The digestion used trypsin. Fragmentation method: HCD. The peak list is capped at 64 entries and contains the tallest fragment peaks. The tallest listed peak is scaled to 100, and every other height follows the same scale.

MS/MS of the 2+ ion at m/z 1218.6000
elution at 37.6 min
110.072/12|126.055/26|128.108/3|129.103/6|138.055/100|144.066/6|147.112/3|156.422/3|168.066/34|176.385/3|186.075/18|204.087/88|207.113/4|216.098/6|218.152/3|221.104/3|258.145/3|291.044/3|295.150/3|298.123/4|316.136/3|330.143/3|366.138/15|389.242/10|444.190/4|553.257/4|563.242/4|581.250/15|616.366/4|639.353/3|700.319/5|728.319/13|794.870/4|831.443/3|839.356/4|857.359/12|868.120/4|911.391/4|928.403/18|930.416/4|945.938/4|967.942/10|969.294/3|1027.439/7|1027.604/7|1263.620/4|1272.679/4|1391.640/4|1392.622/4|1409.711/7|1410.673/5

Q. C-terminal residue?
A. Lysine [K].

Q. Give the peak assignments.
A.
147.112,y1 +K
389.242,y3 +LE
616.366,y5 +NL
1272.679,y12
316.136,b2 +(+42.01)-LC(+57.02)
444.190,b3 +Q
581.250,b4 +H
728.319,b5 +F
857.359,b6 +E
928.403,b7 +A
967.942,b17++
129.103,y1-H2O
258.145,y2-H2O
298.123,b2-H2O
563.242,b4-H2O
839.356,b6-H2O
794.870,b14-NH3++
128.108,a1
553.257,a4
700.319,a5
330.143,int TNN
110.072,immonium H

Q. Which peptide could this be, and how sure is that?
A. {"(+42.01)-LC(+57.02)QHFEAVHSGTPVTNNLLEK": 0.99}

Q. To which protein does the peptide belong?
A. Sperm acrosome-associated protein 9 (SPACA9, Q96E40), residues 79 to 99.

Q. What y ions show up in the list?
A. y1, y3, y5 and y12.

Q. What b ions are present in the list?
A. b2, b3, b4, b5, b6, b7 and b17.

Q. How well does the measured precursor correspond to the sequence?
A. Calculation gives m/z 1218.6024, hence an error of -2.0 ppm.